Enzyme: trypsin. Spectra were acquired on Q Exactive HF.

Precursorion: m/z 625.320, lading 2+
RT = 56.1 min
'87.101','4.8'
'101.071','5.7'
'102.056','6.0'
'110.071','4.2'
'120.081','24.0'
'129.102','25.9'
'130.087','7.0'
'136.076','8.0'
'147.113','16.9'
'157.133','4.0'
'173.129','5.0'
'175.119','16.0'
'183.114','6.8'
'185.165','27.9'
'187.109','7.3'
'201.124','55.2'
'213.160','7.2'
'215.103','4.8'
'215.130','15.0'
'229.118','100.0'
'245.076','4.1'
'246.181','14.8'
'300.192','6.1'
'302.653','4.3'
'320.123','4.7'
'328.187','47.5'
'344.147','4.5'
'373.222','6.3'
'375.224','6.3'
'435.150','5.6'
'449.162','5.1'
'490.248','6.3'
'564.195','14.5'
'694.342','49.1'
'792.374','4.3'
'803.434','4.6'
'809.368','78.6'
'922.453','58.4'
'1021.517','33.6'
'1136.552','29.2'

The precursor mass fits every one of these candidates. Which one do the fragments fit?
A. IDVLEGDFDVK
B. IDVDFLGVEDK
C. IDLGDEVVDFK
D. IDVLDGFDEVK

The answer is D. Ion types: b and y; matched: 8 for A, 7 for B, 4 for C and 11 for D.

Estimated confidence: 99%
Fragment annotation:
147.113 → y1 +K
246.181 → y2 +V
375.224 → y3 +E
490.248 → y4 +D
694.342 → y6 +GF
809.368 → y7 +D
922.453 → y8 +L
1021.517 → y9 +V
1136.552 → y10 +D
229.118 → b2 +ID
328.187 → b3 +V
129.102 → y1-H2O
130.087 → y1-NH3
201.124 → a2
300.192 → a3
185.165 → internal VL-CO
187.109 → internal DV-CO
213.160 → internal VL
215.103 → internal DV
245.076 → internal DE
320.123 → internal DGF
344.147 → internal DEV
435.150 → internal DGFD
102.056 → E immonium
120.081 → F immonium